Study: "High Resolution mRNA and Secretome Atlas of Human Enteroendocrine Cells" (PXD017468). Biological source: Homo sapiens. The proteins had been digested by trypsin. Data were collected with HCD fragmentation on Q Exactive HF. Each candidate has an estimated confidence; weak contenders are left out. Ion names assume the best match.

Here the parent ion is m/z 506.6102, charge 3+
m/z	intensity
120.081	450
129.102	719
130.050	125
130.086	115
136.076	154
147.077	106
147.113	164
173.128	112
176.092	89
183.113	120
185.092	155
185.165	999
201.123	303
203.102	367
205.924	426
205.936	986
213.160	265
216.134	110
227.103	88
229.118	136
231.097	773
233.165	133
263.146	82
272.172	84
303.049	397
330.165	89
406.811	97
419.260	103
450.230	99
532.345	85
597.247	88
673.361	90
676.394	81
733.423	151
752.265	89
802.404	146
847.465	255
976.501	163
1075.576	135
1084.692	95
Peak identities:
147.113,y1 +K
419.260,y4 +GSK
532.345,y5 +L
676.394,y7 +GS
733.423,y8 +G
847.465,y9 +N
976.501,y10 +E
1075.576,y11 +V
213.160,b2 +LV
129.102,y1-H2O
130.086,y1-NH3
185.165,a2
330.165,int(VTE)
Peptide: LVTEVENGGSLGSKK, almost certain, 99%
PTMs: none; Molecular formula: C64H112N18O24; Theoretical neutral mass: 1516.8097 Da; Precursor error: -0.6 ppm; Share of listed intensity explained: 36%; Bond coverage: 9 of 14; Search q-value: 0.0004; Protein: Pyruvate kinase PKM (PKM, P14618); Taxon: Homo sapiens; Neutral mass: 1516.809 Da; Order not shown by the fragments: L1-V2, T3-E4, G9-S10, G12-K14